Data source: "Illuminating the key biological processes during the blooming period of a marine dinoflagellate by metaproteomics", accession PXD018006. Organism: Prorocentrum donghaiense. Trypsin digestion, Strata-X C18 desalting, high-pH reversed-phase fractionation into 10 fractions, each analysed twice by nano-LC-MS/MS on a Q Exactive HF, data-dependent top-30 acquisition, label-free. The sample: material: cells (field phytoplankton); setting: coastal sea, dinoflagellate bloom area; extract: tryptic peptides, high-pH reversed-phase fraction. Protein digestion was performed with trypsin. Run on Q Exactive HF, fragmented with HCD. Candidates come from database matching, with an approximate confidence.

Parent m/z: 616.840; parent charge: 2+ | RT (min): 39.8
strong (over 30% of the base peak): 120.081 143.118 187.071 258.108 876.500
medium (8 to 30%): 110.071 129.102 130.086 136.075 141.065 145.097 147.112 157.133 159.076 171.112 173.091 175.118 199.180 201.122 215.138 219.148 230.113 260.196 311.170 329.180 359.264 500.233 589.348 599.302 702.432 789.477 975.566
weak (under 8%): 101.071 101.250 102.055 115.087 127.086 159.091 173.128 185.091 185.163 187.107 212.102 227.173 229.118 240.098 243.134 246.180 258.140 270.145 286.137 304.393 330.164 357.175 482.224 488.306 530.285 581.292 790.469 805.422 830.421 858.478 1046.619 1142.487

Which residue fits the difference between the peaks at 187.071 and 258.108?
The gap equals 71.037 and corresponds to alanine (A), which has a residue mass of 71.037.

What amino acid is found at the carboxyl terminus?
Lysine, written K.

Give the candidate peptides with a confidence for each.
ADAVSSLTEVLK - almost certain, 99%

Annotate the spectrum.
y1 +K 147.112
y2 +L 260.196
y3 +V 359.264
y4 +E 488.306
y5 +T 589.348
y6 +L 702.432
y7 +S 789.477
y8 +S 876.500
y9 +V 975.566
y10 +A 1046.619
b2 +AD 187.071
b3 +A 258.108
b4 +V 357.175
y1-18 129.102
y1-17 130.086
y8-18 858.478
b3-18 240.098
a2 159.076
a3 230.113
a4 329.180
int. AV-28 143.118
int. AV 171.112
int. SL-28 173.128
int. VS 187.107
int. SL 201.122
int. LT 215.138
int. EV 229.118
int. DAV 286.137
int. TEV 330.164
immonium E 102.055